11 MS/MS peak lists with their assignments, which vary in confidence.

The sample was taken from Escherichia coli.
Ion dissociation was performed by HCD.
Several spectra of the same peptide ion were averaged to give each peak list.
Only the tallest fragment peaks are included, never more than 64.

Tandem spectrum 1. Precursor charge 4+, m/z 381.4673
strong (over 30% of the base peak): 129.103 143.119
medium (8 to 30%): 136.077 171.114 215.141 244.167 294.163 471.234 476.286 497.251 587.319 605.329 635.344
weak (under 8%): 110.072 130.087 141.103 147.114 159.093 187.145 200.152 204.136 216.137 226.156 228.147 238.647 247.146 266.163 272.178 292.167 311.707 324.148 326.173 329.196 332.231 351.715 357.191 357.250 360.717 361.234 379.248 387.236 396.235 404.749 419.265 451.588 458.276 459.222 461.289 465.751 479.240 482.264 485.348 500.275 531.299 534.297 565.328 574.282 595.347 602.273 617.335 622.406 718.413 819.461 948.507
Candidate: GIYKLETIEGSKGK - 0.99
Bonds covered: 12 of 13
Source protein: Pyruvate dehydrogenase E1 component (aceE, P0AFG8)
Order not shown by the fragments: G1-I2
Peak labels:
m/z 147.114: y1
m/z 204.136: y2
m/z 332.231: y3
m/z 419.265: y4
m/z 476.286: y5
m/z 238.647: y5^2
m/z 605.329: y6
m/z 718.413: y7
m/z 819.461: y8
m/z 948.507: y9
m/z 531.299: y10^2
m/z 595.347: y11^2
m/z 451.588: y12^3
m/z 171.114: b2
m/z 129.103: y1-H2O
m/z 130.087: y1-NH3
m/z 458.276: y5-H2O
m/z 587.319: y6-H2O
m/z 294.163: y6-H2O^2
m/z 465.751: y9-H2O^2
m/z 143.119: a2
m/z 187.145: internal-TI-CO
m/z 215.141: internal-TI
m/z 216.137: internal-SK
m/z 292.167: internal-YK
m/z 534.297: internal-YKLE
m/z 136.077: immonium Y

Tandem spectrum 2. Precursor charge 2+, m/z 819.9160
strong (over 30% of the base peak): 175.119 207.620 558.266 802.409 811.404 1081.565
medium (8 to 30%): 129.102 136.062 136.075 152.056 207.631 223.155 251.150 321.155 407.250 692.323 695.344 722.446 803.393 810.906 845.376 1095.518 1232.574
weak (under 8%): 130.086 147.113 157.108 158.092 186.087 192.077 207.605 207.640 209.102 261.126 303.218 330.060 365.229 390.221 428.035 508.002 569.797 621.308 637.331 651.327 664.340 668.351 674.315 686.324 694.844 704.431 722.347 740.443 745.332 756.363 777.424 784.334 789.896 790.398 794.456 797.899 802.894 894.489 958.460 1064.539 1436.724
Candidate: HLRHHITADGYYR - 0.99
Bonds covered: 9 of 12
Source protein: Large ribosomal subunit protein bL32 (rpmF, P0A7N4)
Order not shown by the fragments: H1-L2, T7-D9
Peak labels:
m/z 175.119: y1
m/z 558.266: y4
m/z 845.376: y7
m/z 958.460: y8
m/z 1095.518: y9
m/z 1232.574: y10
m/z 694.844: y11^2
m/z 251.150: b2
m/z 407.250: b3
m/z 794.456: b6
m/z 1081.565: b9
m/z 569.797: b10^2
m/z 651.327: b11^2
m/z 157.108: y1-H2O
m/z 158.092: y1-NH3
m/z 321.155: y2-NH3
m/z 686.324: y11-NH3^2
m/z 390.221: b3-NH3
m/z 664.340: b5-NH3
m/z 777.424: b6-NH3
m/z 1064.539: b9-NH3
m/z 223.155: a2
m/z 810.906: parent-H2O^2
m/z 811.404: parent-NH3^2
m/z 136.075: immonium Y

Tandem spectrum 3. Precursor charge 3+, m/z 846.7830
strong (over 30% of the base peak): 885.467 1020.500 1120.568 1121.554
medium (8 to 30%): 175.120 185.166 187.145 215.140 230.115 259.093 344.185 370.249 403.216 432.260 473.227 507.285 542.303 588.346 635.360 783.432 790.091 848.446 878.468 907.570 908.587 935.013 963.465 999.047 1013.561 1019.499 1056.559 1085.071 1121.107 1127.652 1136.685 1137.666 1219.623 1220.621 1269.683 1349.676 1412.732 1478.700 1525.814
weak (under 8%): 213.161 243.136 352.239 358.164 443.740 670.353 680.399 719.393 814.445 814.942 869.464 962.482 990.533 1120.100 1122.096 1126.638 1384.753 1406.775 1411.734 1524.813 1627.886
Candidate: GLKAGDQIQSGVDAAIKPGN(deam)TLPMR - 0.99
Bonds covered: 15 of 24
Source protein: Large ribosomal subunit protein uL2 (rplB, P60422)
Order not shown by the fragments: G1-L2, S10-V12, P18-L22, P23-M24
Peak labels:
m/z 175.120: y1
m/z 403.216: y3
m/z 443.740: y8^2
m/z 1127.652: y10
m/z 635.360: y12^2
m/z 1384.753: y13
m/z 1627.886: y16
m/z 814.445: y16^2
m/z 878.468: y17^2
m/z 935.013: y18^2
m/z 999.047: y19^2
m/z 1056.559: y20^2
m/z 1085.071: y21^2
m/z 1120.568: y22^2
m/z 790.091: y23^3
m/z 370.249: b4
m/z 542.303: b6
m/z 670.353: b7
m/z 783.432: b8
m/z 1269.683: b13
m/z 1411.734: b15
m/z 1524.813: b16
m/z 869.464: y17-H2O^2
m/z 990.533: y19-NH3^2
m/z 352.239: b4-H2O
m/z 814.942: y16^2+i

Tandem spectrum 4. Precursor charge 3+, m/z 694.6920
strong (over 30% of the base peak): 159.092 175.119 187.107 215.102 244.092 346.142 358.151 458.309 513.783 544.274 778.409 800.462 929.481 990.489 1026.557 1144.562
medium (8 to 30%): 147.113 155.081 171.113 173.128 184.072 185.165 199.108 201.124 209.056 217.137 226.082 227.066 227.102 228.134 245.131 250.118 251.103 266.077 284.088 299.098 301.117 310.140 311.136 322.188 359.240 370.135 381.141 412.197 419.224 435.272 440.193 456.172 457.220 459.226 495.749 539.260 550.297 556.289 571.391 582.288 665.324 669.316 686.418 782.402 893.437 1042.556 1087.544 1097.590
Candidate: GNWVVIDGGSAPENDIVAIR - 0.99
Bonds covered: 11 of 19
Source protein: Hydrogenase 3 maturation protease (hycI, P0AEV9)
Order not shown by the fragments: G1-W3, I6-S10, P12-E13, A18-I19
Peak labels:
m/z 175.119: y1
m/z 359.240: y3
m/z 458.309: y4
m/z 571.391: y5
m/z 686.418: y6
m/z 800.462: y7
m/z 1026.557: y9
m/z 513.783: y9^2
m/z 1097.590: y10
m/z 358.151: b3
m/z 457.220: b4
m/z 556.289: b5
m/z 440.193: b4-NH3
m/z 539.260: b5-NH3
m/z 456.172: internal-PEND
m/z 159.092: immonium W

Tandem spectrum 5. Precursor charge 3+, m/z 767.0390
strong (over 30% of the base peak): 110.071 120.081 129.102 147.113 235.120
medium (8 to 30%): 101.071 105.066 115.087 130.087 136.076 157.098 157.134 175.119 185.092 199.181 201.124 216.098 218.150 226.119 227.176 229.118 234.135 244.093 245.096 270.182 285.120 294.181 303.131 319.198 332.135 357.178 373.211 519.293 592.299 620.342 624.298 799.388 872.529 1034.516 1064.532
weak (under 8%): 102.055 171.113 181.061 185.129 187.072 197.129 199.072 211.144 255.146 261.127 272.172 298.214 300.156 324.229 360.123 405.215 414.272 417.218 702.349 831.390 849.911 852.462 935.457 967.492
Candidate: HPDM(ox)LTSVRPN(deam)GLEDTPQFK - 0.90
Bonds covered: 6 of 19
Source protein: Multidrug efflux pump subunit AcrB (acrB, P31224)
Order not shown by the fragments: H1-P2, D3-N11, G12-D15, P17-Q18
Peak labels:
m/z 147.113: y1
m/z 294.181: y2
m/z 519.293: y4
m/z 620.342: y5
m/z 1034.516: y9
m/z 235.120: b2
m/z 129.102: y1-H2O
m/z 130.087: y1-NH3
m/z 405.215: y3-NH3
m/z 332.135: b3-H2O
m/z 624.298: b11-H2O^2
m/z 831.390: b15-H2O^2
m/z 300.156: internal-GLE
m/z 360.123: internal-PDM(ox)
m/z 101.071: immonium Q
m/z 102.055: immonium E
m/z 110.071: immonium H
m/z 120.081: immonium F

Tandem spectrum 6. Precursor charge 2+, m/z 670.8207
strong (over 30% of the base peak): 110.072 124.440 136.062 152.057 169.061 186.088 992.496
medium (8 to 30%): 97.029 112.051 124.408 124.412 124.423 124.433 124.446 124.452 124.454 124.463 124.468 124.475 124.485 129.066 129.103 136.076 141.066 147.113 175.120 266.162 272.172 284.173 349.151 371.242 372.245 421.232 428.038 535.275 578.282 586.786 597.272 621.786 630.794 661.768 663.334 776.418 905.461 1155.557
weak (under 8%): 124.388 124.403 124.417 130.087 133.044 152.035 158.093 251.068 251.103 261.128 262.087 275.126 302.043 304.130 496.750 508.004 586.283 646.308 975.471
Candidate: GQYSELQNHHK - 0.99
Bonds covered: 9 of 10
Source protein: Protein TraG (traG, P33790)
Order not shown by the fragments: G1-Q2
Peak labels:
m/z 147.113: y1
m/z 284.173: y2
m/z 421.232: y3
m/z 535.275: y4
m/z 663.334: y5
m/z 776.418: y6
m/z 905.461: y7
m/z 992.496: y8
m/z 496.750: y8^2
m/z 1155.557: y9
m/z 578.282: y9^2
m/z 186.088: b2
m/z 349.151: b3
m/z 129.103: y1-H2O
m/z 130.087: y1-NH3
m/z 266.162: y2-H2O
m/z 646.308: y5-NH3
m/z 975.471: y8-NH3
m/z 169.061: b2-NH3
m/z 158.093: a2
m/z 110.072: immonium H
m/z 136.076: immonium Y

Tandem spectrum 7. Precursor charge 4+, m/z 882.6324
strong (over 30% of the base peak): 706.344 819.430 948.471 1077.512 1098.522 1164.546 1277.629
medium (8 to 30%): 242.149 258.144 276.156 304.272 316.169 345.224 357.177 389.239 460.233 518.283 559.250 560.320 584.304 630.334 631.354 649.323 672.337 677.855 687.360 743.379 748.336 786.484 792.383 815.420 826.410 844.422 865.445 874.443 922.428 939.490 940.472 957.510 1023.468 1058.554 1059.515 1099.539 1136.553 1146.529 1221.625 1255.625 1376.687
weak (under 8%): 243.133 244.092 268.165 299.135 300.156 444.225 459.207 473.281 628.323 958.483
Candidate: GSMEEWQAM(ox)GVMNYEMESATLLTMC(cam)ASQGLR - 0.30 / GSMEEWQAMGVM(ox)NYEMESATLLTMC(cam)ASQGLR - 0.25 / GSM(ox)EEWQAMGVMNYEMESATLLTMC(cam)ASQGLR - 0.15 / GSMEEWQAMGVMNYEM(ox)ESATLLTMC(cam)ASQGLR - 0.15
These differ only in where the modification sits.
Source protein: Uridine phosphorylase (udp, P12758)
Peak labels, assuming the first:
m/z 345.224: y3
m/z 473.281: y4
m/z 560.320: y5
m/z 631.354: y6
m/z 922.428: y8
m/z 1023.468: y9
m/z 1136.553: y10

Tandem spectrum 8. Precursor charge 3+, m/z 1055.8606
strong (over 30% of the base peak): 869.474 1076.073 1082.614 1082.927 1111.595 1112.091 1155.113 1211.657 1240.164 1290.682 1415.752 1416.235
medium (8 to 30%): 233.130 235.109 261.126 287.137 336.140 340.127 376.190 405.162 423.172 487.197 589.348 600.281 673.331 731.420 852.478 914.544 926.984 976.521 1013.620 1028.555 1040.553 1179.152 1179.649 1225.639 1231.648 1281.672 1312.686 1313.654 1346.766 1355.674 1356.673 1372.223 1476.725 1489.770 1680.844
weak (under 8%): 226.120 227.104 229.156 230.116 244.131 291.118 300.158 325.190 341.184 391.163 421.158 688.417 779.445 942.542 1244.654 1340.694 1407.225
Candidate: GMFSYTGLSAAQVDQLREEFGVYLIASGR - 0.99
Bonds covered: 15 of 28
Order not shown by the fragments: G1-F3, G7-L8, Q15-R17, F20-V22, Y23-R29
Peak labels:
m/z 779.445: y7
m/z 1082.614: y10
m/z 1211.657: y11
m/z 1340.694: y12
m/z 869.474: y15^2
m/z 926.984: y16^2
m/z 976.521: y17^2
m/z 1040.553: y18^2
m/z 1076.073: y19^2
m/z 1111.595: y20^2
m/z 1155.113: y21^2
m/z 1240.164: y23^2
m/z 1290.682: y24^2
m/z 1372.223: y25^2
m/z 1415.752: y26^2
m/z 336.140: b3
m/z 423.172: b4
m/z 1313.654: b13
m/z 1231.648: y23-NH3^2
m/z 1281.672: y24-H2O^2
m/z 1407.225: y26-NH3^2
m/z 405.162: b4-H2O
m/z 230.116: internal-SAA
m/z 235.109: internal-FS
m/z 1112.091: y20^2+i
m/z 1416.235: y26^2+i

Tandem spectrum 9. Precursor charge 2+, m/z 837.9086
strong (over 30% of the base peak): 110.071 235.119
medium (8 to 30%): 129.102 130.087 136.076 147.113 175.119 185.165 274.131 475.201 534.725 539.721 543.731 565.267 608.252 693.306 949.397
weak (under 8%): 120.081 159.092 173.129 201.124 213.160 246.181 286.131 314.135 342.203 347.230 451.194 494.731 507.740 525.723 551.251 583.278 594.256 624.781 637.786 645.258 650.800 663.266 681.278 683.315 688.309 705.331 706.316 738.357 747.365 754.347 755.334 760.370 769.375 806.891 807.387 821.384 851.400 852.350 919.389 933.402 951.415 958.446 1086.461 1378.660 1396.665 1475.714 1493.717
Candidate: HPSEIVNVGDEITVK + a potassium ion in place of a proton (+37.956 Da) (site open) - 0.99
Source protein: Small ribosomal subunit protein bS1 (rpsA, P0AG67)
Peak labels:
m/z 147.113: y1
m/z 246.181: y2
m/z 347.230: y3
m/z 769.375: y14^2
m/z 235.119: b2
m/z 451.194: b4
m/z 1086.461: b10
m/z 543.731: b10^2
m/z 608.252: b11^2
m/z 129.102: y1-H2O
m/z 130.087: y1-NH3
m/z 760.370: b7-NH3
m/z 534.725: b10-H2O^2
m/z 706.316: b13-H2O^2
m/z 173.129: internal-TV-CO
m/z 185.165: internal-IV-CO
m/z 201.124: internal-TV
m/z 213.160: internal-IV
m/z 314.135: internal-PSE
m/z 342.203: internal-EIV
m/z 110.071: immonium H

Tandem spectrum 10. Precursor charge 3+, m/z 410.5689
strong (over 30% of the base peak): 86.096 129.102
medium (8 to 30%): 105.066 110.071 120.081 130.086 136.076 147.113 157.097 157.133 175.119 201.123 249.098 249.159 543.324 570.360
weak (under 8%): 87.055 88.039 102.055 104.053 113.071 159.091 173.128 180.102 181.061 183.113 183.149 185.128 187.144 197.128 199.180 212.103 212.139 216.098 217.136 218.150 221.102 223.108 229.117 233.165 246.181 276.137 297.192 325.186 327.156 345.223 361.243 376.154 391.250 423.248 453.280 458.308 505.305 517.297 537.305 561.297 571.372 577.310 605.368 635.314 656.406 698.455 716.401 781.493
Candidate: GVDIM(ox)KPGGLVK - 0.99
Bonds covered: 6 of 11
Source protein: Cation/acetate symporter ActP (actP, P32705)
Order not shown by the fragments: G1-V2, D3-I4, P7-L10
Peak labels:
m/z 147.113: y1
m/z 246.181: y2
m/z 570.360: y6
m/z 698.455: y7
m/z 423.248: y8^2
m/z 537.305: y10^2
m/z 157.097: b2
m/z 130.086: y1-NH3
m/z 781.493: y8-CH4SO
m/z 391.250: y8-CH4SO^2
m/z 505.305: y10-CH4SO^2
m/z 129.102: a2
m/z 201.123: internal-DI-CO
m/z 212.103: internal-PGG
m/z 229.117: internal-DI
m/z 276.137: internal-M(ox)K
m/z 325.186: internal-PGGL
m/z 376.154: internal-DIM(ox)
m/z 86.096: immonium L/I
m/z 88.039: immonium D
m/z 104.053: immonium M
m/z 571.372: y6+i

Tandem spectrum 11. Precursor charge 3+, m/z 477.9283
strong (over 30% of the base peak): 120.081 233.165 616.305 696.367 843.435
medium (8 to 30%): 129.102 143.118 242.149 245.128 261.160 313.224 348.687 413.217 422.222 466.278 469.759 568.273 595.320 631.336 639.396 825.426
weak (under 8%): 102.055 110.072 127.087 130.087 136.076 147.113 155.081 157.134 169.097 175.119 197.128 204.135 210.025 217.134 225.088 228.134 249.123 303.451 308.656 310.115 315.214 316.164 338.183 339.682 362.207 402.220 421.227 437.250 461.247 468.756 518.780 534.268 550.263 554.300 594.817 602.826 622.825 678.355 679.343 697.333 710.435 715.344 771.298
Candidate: GIGPAYEDKVARR - 0.90
Bonds covered: 7 of 12
Source protein: Adenylosuccinate synthetase (purA, P0A7D4)
Order not shown by the fragments: G1-I2, E7-D8, K9-R12
Peak labels:
m/z 175.119: y1
m/z 315.214: y5^2
m/z 437.250: y7^2
m/z 518.780: y8^2
m/z 554.300: y9^2
m/z 602.826: y10^2
m/z 402.220: y10^3
m/z 631.336: y11^2
m/z 421.227: y11^3
m/z 228.134: b3
m/z 622.825: y11-NH3^2
m/z 143.118: a2
m/z 102.055: immonium E
m/z 136.076: immonium Y